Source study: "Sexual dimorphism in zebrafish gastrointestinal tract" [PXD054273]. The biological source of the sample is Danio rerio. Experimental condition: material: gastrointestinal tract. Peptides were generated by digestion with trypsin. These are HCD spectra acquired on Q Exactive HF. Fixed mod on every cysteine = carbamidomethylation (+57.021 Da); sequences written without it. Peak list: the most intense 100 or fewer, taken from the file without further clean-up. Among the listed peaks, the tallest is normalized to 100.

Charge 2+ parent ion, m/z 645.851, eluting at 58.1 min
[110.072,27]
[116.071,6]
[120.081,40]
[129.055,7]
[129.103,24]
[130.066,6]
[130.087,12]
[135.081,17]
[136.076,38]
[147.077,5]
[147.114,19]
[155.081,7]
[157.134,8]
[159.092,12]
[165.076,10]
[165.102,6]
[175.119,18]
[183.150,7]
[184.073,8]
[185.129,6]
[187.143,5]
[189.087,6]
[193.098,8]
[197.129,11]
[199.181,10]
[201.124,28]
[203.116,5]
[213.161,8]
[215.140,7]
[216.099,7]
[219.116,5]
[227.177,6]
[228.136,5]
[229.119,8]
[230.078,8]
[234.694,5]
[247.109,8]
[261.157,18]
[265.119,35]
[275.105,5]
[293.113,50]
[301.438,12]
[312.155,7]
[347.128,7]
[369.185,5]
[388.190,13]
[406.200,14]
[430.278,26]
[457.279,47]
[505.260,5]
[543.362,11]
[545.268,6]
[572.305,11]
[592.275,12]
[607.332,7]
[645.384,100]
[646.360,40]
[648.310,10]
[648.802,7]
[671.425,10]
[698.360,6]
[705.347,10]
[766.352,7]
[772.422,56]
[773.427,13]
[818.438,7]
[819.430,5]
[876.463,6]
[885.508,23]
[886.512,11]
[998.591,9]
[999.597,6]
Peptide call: EYLISIDPVNK
P(correct): 99%
Formula: C59H95N13O19
Intensity explained: 46%
Backbone bonds with an ion: 7 of 10
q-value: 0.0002
Organism: Danio rerio
Matched peaks:
129.103 → y1-H2O
130.087 → y1-NH3
136.076 → immonium Y
147.114 → y1
197.129 → internal PV
199.181 → internal LI-CO
201.124 → internal IS
227.177 → internal LI
229.119 → internal ID
261.157 → y2
265.119 → a2
275.105 → b2-H2O
293.113 → b2
312.155 → internal DPV
388.190 → b3-H2O
406.200 → b3
457.279 → y4
572.305 → y5
772.422 → y7
773.427 → y7 isotope
885.508 → y8
886.512 → y8 isotope
998.591 → y9
999.597 → y9 isotope